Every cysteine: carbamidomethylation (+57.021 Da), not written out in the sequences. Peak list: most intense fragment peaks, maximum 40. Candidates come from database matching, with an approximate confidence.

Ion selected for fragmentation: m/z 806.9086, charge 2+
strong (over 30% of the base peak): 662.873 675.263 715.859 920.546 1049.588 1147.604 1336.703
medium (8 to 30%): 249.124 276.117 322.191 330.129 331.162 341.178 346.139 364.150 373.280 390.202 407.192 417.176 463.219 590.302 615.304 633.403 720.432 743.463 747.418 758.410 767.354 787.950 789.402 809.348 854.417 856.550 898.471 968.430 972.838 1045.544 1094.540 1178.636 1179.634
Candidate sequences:
  EFSAEEISSM[Oxidation]ILIK [very high]
PTMs: oxidation on M10
Molecular formula: C71H117N15O25S
Cleavages seen: 8 of 13
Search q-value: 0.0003
Protein match: Heat shock 70 kDa protein 3 (HSP70-3, O65719)
Protein positions: 117-130
Species: Arabidopsis thaliana
Peak annotations: y3 373.28 | y5 633.40 | y6 720.43 | y8 920.55 | y9 1049.59 | y10 1178.64 | y12 1336.70 | b3 364.15 | y7-CH4SO 743.46 | y8-CH4SO 856.55 | b3-H2O 346.14 | b4-H2O 417.18 | b6-H2O 675.26 | a2 249.12 | AEE internal 330.13 | y10 isotope 1179.63

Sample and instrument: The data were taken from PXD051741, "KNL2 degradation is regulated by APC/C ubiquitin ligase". In terms of species, the sample is from Arabidopsis thaliana. GS-tagged KNL2 was affinity-purified on IgG magnetic beads from PSB-D cell extracts, separated by SDS-PAGE, and the gel lanes were sliced and digested in-gel with trypsin. Peptides were run on a C18 nanoLC coupled to a maXis plus UHR-QTOF with DDA and CID. Sample details: extract: IgG bead affinity purification, in-gel tryptic digest. Digestion of the proteins employed trypsin. Instrument = maXis.